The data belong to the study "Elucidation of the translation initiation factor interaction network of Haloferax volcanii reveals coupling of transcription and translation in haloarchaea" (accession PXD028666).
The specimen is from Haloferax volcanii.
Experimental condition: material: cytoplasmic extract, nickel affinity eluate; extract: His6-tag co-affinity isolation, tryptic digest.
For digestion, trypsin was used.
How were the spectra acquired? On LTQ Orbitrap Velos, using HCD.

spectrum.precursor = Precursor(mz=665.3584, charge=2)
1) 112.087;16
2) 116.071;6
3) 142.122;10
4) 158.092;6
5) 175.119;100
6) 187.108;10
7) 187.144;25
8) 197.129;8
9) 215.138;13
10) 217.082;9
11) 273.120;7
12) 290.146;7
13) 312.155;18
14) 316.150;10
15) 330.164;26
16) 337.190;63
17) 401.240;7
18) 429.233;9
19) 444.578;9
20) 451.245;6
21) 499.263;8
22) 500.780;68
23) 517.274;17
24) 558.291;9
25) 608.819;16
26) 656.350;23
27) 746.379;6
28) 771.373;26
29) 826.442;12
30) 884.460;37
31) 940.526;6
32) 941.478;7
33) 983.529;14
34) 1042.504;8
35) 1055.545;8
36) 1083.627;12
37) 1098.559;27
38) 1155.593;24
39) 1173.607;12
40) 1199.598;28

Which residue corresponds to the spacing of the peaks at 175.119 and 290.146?
The match is aspartate (D): gap 115.027, residue mass 115.027.

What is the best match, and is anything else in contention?
ITDVLDRLNDR (very strong, 99%)

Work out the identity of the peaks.
175.119 [y1], 290.146 [y2], 517.274 [y4], 337.190 [y5(2+)], 451.245 [y7(2+)], 500.780 [y8(2+)], 558.291 [y9(2+)], 608.819 [y10(2+)], 215.138 [b2], 330.164 [b3], 429.233 [b4], 1155.593 [b10], 158.092 [y1-17], 273.120 [y2-17], 499.263 [y4-18], 771.373 [y6-17], 884.460 [y7-17], 983.529 [y8-17], 1098.559 [y9-17], 1199.598 [y10-17], 197.129 [b2-18], 312.155 [b3-18], 187.144 [a2], 401.240 [a4], 656.350 [parent-18(2+)], 217.082 [internal-TD], 316.150 [internal-TDV], 112.087 [imm(R-17)]

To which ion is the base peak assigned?
m/z 175.119 = y1; the last residue (R), charge 1+.